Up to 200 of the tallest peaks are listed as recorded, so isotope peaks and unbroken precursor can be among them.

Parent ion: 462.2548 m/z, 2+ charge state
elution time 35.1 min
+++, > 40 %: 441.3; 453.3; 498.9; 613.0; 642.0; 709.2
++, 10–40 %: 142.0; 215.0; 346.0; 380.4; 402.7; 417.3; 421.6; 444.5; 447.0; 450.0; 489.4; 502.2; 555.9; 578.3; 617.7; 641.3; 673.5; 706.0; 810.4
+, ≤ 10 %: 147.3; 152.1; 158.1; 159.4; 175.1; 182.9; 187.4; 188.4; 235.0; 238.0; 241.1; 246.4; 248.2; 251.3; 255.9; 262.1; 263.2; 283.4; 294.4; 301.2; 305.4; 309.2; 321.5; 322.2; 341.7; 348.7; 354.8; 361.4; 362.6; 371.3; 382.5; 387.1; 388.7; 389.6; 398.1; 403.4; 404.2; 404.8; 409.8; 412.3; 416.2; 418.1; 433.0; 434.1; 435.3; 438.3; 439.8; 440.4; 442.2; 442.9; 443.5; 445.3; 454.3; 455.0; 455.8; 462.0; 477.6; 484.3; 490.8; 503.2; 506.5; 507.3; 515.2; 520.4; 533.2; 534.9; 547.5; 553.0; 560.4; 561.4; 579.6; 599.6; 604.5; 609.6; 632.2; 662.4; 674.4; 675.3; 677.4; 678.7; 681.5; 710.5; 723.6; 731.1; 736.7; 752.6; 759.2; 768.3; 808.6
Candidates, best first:
1. ITMANFVK - almost certain, 98%
Chemical formula: C42H70N10O11S | Calculated mass: 922.4946 Da | Intensity explained: 17% | Backbone bonds with an ion: 4 of 7 | Order taken from the database: N5-K8
Peaks accounted for: 215.0 is b2+ | 346.0 is b3+ | 417.3 is b4+ | 453.3 is precursor-H2O++ | 578.3 is y5+ | 709.2 is y6+ | 810.4 is y7+

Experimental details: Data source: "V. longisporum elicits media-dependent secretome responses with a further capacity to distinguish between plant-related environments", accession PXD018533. The biological source of the sample is Verticillium longisporum. Experimental condition: strain: Vl43; material: culture supernatant (exoproteome); medium: simulated xylem medium; time: 4 days in test medium after 4 days pre-culture. The protein sample was treated with trypsin for digestion. Fragmentation by CID; spectra measured on LTQ Orbitrap Velos. Expect fragment mass errors of up to 0.5 m/z.